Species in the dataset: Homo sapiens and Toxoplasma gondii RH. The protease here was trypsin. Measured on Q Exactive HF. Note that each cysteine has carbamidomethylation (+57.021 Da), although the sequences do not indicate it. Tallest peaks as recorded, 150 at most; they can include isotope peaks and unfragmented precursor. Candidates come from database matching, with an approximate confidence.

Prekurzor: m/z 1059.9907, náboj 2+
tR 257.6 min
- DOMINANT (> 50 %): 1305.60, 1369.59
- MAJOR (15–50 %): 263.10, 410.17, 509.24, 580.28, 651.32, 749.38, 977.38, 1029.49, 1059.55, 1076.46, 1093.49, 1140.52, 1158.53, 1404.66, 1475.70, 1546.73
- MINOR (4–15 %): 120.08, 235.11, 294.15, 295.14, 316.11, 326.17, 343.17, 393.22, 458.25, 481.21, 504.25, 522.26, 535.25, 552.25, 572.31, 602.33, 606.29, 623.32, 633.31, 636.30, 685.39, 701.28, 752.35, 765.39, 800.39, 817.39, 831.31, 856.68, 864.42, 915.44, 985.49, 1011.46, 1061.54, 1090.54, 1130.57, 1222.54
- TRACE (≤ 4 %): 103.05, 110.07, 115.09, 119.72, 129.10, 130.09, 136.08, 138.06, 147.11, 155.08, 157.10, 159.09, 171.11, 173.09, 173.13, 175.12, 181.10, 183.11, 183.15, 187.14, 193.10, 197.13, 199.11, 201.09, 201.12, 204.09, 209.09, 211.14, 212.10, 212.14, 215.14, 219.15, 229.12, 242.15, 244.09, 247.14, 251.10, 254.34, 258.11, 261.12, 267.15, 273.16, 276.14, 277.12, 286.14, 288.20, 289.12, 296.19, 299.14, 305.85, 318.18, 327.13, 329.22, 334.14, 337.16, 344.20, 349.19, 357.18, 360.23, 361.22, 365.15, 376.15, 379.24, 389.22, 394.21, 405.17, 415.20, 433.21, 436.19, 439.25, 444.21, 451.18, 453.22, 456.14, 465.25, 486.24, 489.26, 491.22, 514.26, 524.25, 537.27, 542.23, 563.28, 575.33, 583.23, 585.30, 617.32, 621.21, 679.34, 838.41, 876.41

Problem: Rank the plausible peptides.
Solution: DFFVAAVFENDDLNEVM[+15.9949]K, secure

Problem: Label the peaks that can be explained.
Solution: y_1 = 147.11 | y_2 = 294.15 | y_3 = 393.22 | y_4 = 522.26 | y_5 = 636.30 | y_6 = 749.38 | y_7 = 864.42 | y_9 = 1093.49 | y_10 = 1222.54 | y_11 = 1369.59 | b_2 = 263.10 | b_3 = 410.17 | b_4 = 509.24 | b_5 = 580.28 | b_6 = 651.32 | b_10 = 1140.52 | y_1-18 = 129.10 | y_1-17 = 130.09 | y_2-18 = 276.14 | y_2-17 = 277.12 | y_3-64 = 329.22 | y_4-18 = 504.25 | y_5-64 = 572.31 | y_6-64 = 685.39 | y_8-64 = 915.44 | y_9-64 = 1029.49 | y_9-17 = 1076.46 | y_10-64 = 1158.53 | y_11-64 = 1305.60 | y_12-64 = 1404.66 | y_13-64 = 1475.70 | y_14-64 = 1546.73 | b_6-18 = 633.31 | a_2 = 235.11 | a_6 = 623.32 | int. VAA = 242.15 | int. FVA = 318.18 | int. LNE = 357.18 | int. EVM[+15.9949] = 376.15 | int. FVAA = 389.22 | int. FFV = 394.21 | imm. F = 120.08

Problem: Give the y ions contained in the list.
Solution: y1, y2, y3, y4, y5, y6, y7, y9, y10 and y11.

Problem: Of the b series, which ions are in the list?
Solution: b2, b3, b4, b5, b6 and b10.